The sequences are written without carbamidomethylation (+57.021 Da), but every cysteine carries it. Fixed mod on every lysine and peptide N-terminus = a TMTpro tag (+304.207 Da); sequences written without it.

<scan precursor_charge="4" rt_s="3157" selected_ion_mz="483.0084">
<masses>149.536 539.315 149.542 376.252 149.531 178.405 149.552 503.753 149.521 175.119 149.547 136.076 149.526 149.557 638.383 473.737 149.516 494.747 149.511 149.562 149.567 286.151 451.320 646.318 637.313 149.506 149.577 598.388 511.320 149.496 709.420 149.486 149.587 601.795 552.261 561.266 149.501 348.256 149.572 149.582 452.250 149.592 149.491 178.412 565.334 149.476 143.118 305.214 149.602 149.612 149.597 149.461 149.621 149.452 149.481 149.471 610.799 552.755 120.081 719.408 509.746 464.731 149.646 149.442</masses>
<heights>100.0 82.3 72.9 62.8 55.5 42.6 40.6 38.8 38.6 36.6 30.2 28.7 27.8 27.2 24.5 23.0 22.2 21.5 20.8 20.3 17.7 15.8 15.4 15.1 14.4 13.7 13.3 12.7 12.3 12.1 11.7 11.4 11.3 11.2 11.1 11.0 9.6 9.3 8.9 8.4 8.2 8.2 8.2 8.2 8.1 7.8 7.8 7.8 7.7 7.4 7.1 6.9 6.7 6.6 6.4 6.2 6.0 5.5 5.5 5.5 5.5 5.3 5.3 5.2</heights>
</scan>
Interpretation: AYVAVDGIPQGVLER + a calcium ion in place of two protons (+37.947 Da) (site open) (0.40); or other (0.60)
Peak annotations:
m/z 136.076: imm. Y
m/z 175.119: y1
m/z 286.151: y2-H2O
m/z 305.214: cleaved tag
m/z 348.256: a1
m/z 376.252: b1
m/z 511.320: a2
m/z 539.315: b2
m/z 552.261: y10-H2O(2+)
m/z 552.755: y10-NH3(2+)
m/z 561.266: y10(2+)
m/z 601.795: y11-H2O(2+)
m/z 610.799: y11(2+)
m/z 637.313: y12-H2O(2+)
m/z 638.383: b3
m/z 646.318: y12(2+)
m/z 709.420: b4

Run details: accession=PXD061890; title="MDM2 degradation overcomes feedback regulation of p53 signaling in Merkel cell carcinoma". Organism: Homo sapiens. Digestion of the proteins employed trypsin. MS/MS on Orbitrap Fusion Lumos, fragmentation by HCD.